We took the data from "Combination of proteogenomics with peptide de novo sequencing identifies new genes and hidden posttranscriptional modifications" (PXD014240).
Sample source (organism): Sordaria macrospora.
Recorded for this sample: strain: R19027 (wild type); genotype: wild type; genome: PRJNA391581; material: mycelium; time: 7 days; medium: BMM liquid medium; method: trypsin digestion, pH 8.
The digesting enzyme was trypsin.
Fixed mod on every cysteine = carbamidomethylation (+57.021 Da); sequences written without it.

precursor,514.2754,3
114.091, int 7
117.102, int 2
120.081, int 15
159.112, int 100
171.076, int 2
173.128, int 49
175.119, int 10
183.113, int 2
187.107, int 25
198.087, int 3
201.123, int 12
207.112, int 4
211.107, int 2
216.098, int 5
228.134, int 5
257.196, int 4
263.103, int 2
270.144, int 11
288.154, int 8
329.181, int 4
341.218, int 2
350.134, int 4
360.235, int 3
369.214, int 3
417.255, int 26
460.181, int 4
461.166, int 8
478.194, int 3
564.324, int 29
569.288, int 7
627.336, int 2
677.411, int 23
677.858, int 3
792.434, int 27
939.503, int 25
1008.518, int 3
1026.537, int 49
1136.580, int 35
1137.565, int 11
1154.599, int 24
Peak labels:
175.119 y1 +R
360.235 y3 +GK
417.255 y4 +G
564.324 y5 +F
677.411 y6 +L
792.434 y7 +D
939.503 y8 +F
1026.537 y9 +S
1154.599 y10 +Q
627.336 y11++ +V
677.858 y12++ +T
187.107 b2 +SV
288.154 b3 +T
1008.518 y9-H2O
1136.580 y10-H2O
1137.565 y10-NH3
569.288 y10-NH3++
270.144 b3-H2O
369.214 b4-H2O
159.112 a2
173.128 int VT-CO
183.113 int VT-H2O
198.087 int QS-H2O
201.123 int VT
216.098 int QS
228.134 int VQ
263.103 int FD
329.181 int TVQ
350.134 int SFD
478.194 int QSFD
120.081 immonium F
Assignment: SVTVQSFDLFGGKR
Conf.: secure, 99%
Mods: none
Formula: C69H109N19O21
Calculated mass: 1539.8045 Da
Error: -0.1 ppm
Intensity explained: 94%
Bonds covered: 11 of 13
Protein match: Nudix hydrolase domain-containing protein (SMACR_01239, A0A8S8ZHK3)
Order taken from the database: S1-V2, G12-K13